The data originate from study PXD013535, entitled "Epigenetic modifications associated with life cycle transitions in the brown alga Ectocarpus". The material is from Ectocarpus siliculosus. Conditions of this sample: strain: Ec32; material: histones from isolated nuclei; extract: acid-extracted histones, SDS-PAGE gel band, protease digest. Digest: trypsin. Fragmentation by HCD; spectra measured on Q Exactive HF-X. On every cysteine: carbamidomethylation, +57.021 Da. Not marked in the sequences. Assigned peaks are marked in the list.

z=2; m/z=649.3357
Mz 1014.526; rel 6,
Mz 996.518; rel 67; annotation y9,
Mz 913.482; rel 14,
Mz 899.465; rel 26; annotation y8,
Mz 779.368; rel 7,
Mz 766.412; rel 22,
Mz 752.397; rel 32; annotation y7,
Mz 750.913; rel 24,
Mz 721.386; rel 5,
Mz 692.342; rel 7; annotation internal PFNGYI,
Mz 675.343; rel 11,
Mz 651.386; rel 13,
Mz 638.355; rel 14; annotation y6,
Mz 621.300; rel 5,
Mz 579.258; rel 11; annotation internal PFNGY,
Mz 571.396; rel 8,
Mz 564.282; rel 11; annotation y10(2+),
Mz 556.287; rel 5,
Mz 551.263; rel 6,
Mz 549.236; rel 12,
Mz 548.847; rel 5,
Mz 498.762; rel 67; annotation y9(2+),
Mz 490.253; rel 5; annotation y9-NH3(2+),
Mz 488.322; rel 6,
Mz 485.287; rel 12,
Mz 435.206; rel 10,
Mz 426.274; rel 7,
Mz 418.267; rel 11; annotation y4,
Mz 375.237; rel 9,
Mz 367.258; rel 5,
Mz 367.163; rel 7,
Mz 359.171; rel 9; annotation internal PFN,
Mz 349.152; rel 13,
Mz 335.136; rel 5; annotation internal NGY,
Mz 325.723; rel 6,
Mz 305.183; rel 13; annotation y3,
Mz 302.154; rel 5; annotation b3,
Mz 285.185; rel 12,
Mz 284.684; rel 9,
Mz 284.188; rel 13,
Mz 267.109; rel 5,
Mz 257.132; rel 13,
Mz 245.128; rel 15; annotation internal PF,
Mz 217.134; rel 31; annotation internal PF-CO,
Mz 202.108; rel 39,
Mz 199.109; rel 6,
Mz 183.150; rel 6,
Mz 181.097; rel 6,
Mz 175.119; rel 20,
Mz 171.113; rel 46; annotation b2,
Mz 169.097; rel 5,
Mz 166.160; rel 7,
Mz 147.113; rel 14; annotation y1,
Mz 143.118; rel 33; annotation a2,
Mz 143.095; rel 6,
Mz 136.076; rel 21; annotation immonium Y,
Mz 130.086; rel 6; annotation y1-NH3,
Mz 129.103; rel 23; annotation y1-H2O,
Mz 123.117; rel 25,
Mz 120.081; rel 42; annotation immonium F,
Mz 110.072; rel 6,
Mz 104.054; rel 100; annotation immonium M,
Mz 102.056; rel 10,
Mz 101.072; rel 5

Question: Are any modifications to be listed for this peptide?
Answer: No, none.

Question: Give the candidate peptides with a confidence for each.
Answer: GLMPFNGYISAK
Confidence: confident, 99%

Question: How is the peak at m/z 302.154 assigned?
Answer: The peak at m/z 302.154 comes from b3, that is, the first 3 residues (GLM), charge 1+.

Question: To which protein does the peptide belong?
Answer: Eukaryotic elongation factor-1 B beta (EEF1Bbeta, D8LPS7), residues 12 to 23.

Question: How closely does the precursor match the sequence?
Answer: Theoretical m/z 649.3341; mass error +2.5 ppm.